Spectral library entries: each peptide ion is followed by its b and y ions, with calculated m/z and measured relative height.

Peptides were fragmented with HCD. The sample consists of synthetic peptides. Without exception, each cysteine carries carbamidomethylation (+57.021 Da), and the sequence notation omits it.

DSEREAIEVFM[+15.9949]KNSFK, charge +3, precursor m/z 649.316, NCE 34
147.113	100	y1+
203.066	11	b2+
294.181	10	y2+
332.109	21	b3+
344.648	6	b6++
381.213	4	y3+
459.231	11	y7++
465.712	5	b8++
495.256	10	y4+
508.765	4	y8++
623.351	15	y5+
688.290	28	b6+
770.387	9	y6+
801.374	18	b7+
917.455	8	y7+
930.416	32	b8+
1016.523	3	y8+
1029.485	11	b9+
1176.553	3	b10+

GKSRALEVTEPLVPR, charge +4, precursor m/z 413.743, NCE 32
136.589	3	y2++
175.119	43	y1+
186.124	6	b2+
272.172	100	y2+
291.192	48	y5++
307.193	3	b6++
314.850	1	b9+++
371.240	84	y3+
371.714	23	b7++
421.248	22	b8++
429.257	2	b4+
460.933	1	b13+++
471.772	20	b9++
484.324	52	y4+
500.294	2	b5+
536.293	32	b10++
576.835	2	y10++
581.377	54	y5+
584.820	10	b11++
613.378	10	b6+
641.362	2	b12++
690.896	4	b13++
710.420	1	y6+
739.422	3	b14++
742.421	23	b7+
841.489	13	b8+
942.537	4	b9+
1071.579	6	b10+

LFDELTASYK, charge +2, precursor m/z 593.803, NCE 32
147.113	9	y1+
261.160	26	b2+
310.176	16	y2+
376.187	14	b3+
397.208	32	y3+
468.245	21	y4+
505.229	6	b4+
537.261	2	y9++
569.293	35	y5+
682.377	23	y6+
790.398	1	b7+
811.420	22	y7+
926.447	100	y8+
1073.515	30	y9+

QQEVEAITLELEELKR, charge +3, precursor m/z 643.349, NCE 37
175.119	53	y1+
257.124	9	b2+
303.214	12	y2+
386.167	7	b3+
394.237	9	y6++
416.298	26	y3+
458.759	8	y7++
515.301	11	y8++
545.341	42	y4+
565.824	18	y9++
614.278	5	b5+
622.366	2	y10++
657.885	5	y11++
674.383	64	y5+
685.315	11	b6+
722.406	4	y12++
787.467	91	y6+
798.399	5	b7+
900.491	6	y15++
916.510	100	y7+
1029.594	56	y8+
1130.642	82	y9+
1243.726	11	y10+
1314.763	7	y11+
1443.805	4	y12+

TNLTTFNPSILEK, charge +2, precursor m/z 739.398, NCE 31
147.113	5	y1+
216.098	100	b2+
276.155	6	y2+
329.182	18	b3+
389.239	15	y3+
430.230	6	b4+
474.263	1	y8++
502.324	5	y4+
531.277	2	b5+
589.356	3	y5+
678.346	1	b6+
686.408	45	y6+
792.389	1	b7+
800.451	20	y7+
947.520	23	y8+
1048.567	34	y9+
1149.615	38	y10+
1262.699	11	y11+

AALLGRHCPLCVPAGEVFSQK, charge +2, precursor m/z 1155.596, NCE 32
147.113	14	y1+
256.166	17	b3+
275.171	19	y2+
362.203	61	y3+
509.272	54	y4+
582.372	30	b6+
608.340	29	y5+
625.318	33	b11++
674.852	23	b12++
719.431	22	b7+
758.897	11	b14++
794.404	19	y7+
851.929	26	b16++
879.462	52	b8+
901.464	21	b17++
962.494	100	y9+
1028.017	8	y18++
1089.599	12	b10+
1249.629	13	b11+
1348.698	76	b12+

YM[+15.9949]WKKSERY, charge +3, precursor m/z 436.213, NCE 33
182.081	12	y1+
311.106	9	b2+
338.182	13	y2+
341.680	5	y5++
405.727	25	y6++
467.225	15	y3+
498.767	38	y7++
554.257	100	y4+
563.279	4	b8++
572.284	57	y8++
682.352	93	y5+
810.447	46	y6+
996.526	3	y7+

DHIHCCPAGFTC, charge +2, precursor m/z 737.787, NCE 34
179.048	100	y1+
253.093	32	b2+
280.096	79	y2+
366.177	25	b3+
412.152	36	b6++
427.165	3	y3+
460.679	10	b7++
484.186	1	y4+
496.197	20	b8++
503.236	19	b4+
524.708	26	b9++
598.242	4	b10++
648.766	1	b11++
652.276	7	y6+
663.267	14	b5+
680.273	3	y11++
812.307	1	y7+
823.297	32	b6+
920.350	1	b7+
991.387	9	b8+
1048.409	21	b9+
1109.396	1	y9+
1195.477	7	b10+
1296.525	1	b11+

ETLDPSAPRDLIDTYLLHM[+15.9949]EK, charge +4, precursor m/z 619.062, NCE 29
147.113	2	y1+
231.098	4	b2+
276.155	1	y2+
280.628	1	y4++
337.171	2	y5++
393.713	3	y6++
423.191	5	y3+
459.209	1	b4+
475.244	2	y7++
525.768	4	y8++
560.250	11	y4+
583.282	2	y9++
587.306	3	y14+++
610.985	2	y15+++
639.824	1	y10++
639.996	5	y16+++
672.347	100	y17+++
673.334	33	y5+
684.353	3	b18+++
710.689	17	y18+++
748.384	4	y19+++
753.879	1	y12++
782.067	1	y20+++
786.418	9	y6+
880.456	4	y14++
915.975	2	y15++
949.481	3	y7+
959.491	5	y16++
1008.017	4	y17++
1050.529	2	y8+
1065.530	1	y18++
1165.556	2	y9+

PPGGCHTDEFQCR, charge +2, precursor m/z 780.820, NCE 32
175.119	5	y1+
335.150	1	y2+
546.730	2	y8++
606.245	2	b6+
610.277	8	y4+
626.745	2	y9++
683.767	20	y11++
732.293	100	y12++
739.319	20	y5+
822.320	9	b8+
854.346	9	y6+
951.362	2	b9+
955.394	13	y7+
1092.453	11	y8+
1226.490	2	b11+
1366.526	5	y11+
1463.579	2	y12+

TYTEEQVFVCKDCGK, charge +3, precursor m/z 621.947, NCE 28
147.113	2	y1+
204.134	2	y2+
240.100	1	y4++
265.118	22	b2+
364.165	9	y3+
366.166	3	b3+
384.162	2	y6++
433.697	2	y7++
479.192	4	y4+
495.209	1	b4+
507.231	4	y8++
556.765	3	y9++
607.287	4	y5+
620.794	6	y10++
685.316	15	y11++
749.837	17	y12++
750.837	7	b12++
752.310	1	b6+
767.317	15	y6+
800.361	100	y13++
851.378	1	b7+
866.386	10	y7+
881.892	6	y14++
998.447	1	b8+
1013.454	16	y8+
1112.523	5	y9+
1240.581	1	y10+
1369.624	1	y11+

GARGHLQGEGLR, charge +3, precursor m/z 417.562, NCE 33
129.066	2	b2+
175.119	21	y1+
240.127	25	b5++
285.167	4	b3+
288.203	2	y2+
296.669	16	b6++
342.188	4	b4+
345.224	25	y3+
360.699	11	b7++
389.209	5	b8++
453.731	3	b9++
474.267	5	y4+
479.247	100	b5+
482.241	4	b10++
531.289	77	y5+
538.783	7	b11++
592.331	24	b6+
659.347	37	y6+
772.431	6	y7+

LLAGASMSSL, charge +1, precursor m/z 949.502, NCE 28
132.102	2	y1+
219.134	21	y2+
227.175	45	b2+
298.213	22	b3+
306.166	50	y3+
355.234	47	b4+
426.271	82	b5+
437.206	25	y4+
524.238	50	y5+
595.276	14	y6+
644.344	81	b7+
652.297	44	y7+
723.334	100	y8+
731.376	51	b8+
818.408	25	b9+
836.418	16	y9+